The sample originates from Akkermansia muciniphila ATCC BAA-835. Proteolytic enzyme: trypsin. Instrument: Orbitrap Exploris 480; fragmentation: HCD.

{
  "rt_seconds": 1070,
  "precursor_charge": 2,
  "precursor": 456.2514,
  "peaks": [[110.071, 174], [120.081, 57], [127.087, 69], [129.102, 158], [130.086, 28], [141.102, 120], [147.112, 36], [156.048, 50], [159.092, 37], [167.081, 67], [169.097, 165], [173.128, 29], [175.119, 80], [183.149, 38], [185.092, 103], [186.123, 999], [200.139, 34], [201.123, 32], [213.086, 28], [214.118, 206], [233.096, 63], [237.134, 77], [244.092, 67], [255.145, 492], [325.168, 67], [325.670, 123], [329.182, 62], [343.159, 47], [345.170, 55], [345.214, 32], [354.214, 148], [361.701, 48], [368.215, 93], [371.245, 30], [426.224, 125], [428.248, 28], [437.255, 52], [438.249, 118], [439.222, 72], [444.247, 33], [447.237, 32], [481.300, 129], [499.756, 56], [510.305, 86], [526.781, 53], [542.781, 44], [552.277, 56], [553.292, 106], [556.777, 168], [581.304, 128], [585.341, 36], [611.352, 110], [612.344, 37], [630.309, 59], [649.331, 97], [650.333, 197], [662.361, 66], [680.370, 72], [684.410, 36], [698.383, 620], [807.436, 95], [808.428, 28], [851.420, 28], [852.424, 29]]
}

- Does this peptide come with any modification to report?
  The answer is no.

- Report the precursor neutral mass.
  Multiplying (m/z − 1.00728) by 2 gives a neutral mass of 910.488 Da.

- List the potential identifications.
  NVSTGVVHV (prob. 99%)

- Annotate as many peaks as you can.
  * 255.15 = y_2
* 354.21 = y_3
* 510.31 = y_5
* 611.35 = y_6
* 698.38 = y_7
* 214.12 = b_2
* 237.13 = y_2-H2O
* 680.37 = y_7-H2O
* 186.12 = a_2
* 110.07 = immonium H

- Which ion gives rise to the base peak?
  The ion at m/z 186.123 is a_2, corresponding to the first 2 residues (NV), charge 1+, minus CO.

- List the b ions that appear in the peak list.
  b2.

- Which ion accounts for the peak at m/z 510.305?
  Identity of m/z 510.305: y_5 - the last 5 residues (GVVHV), charge 1+.